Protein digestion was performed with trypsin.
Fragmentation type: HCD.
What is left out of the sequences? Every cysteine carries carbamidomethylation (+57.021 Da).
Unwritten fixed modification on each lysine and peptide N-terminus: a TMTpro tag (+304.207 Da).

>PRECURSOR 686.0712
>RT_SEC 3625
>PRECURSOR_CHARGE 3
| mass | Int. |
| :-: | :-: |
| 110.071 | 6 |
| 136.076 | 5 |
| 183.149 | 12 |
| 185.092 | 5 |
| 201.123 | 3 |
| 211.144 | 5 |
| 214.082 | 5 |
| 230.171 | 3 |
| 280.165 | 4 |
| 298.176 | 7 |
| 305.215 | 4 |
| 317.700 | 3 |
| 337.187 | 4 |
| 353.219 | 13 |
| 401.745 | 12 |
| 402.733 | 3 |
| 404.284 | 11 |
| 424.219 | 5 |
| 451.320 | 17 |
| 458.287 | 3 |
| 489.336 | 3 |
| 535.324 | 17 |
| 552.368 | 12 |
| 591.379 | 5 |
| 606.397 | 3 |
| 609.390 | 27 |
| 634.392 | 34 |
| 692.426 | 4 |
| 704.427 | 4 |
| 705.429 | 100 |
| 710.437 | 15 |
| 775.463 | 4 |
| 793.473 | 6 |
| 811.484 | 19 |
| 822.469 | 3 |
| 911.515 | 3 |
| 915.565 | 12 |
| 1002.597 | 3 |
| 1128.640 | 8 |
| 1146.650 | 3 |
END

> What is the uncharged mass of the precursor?
That works out to 2055.192 Da: (m/z − 1.00728) × 3.

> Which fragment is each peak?
| m/z | ion |
|---|---|
| 183.149 | internal PI-CO |
| 201.123 | internal IS |
| 211.144 | internal PI |
| 280.165 | internal PIS-H2O |
| 298.176 | internal PIS |
| 305.215 | intact tag |
| 404.284 | b1 |
| 451.320 | y1 |
| 535.324 | b2 |
| 552.368 | y2 |
| 591.379 | y3-H2O |
| 606.397 | a3 |
| 609.390 | y3 |
| 634.392 | b3 |
| 692.426 | y4-H2O |
| 705.429 | b4 |
| 710.437 | y4 |
| 793.473 | y5-H2O |
| 811.484 | y5 |
| 915.565 | b6 |
| 1002.597 | b7 |
| 1128.640 | b9-H2O |
| 1146.650 | b9 |

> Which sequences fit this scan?
VMVAPISGSVTTGTK (99%)

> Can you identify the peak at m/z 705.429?
The ion observed at m/z 705.429 is b4. It represents the first 4 residues (VMVA), charge 1+.

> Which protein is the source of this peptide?
Nucleosome-remodeling factor subunit BPTF (BPTF, Q12830), residues 2075 to 2089.

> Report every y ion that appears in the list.
y1, y2, y3, y4 and y5.

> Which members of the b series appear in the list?
b1, b2, b3, b4, b6, b7 and b9.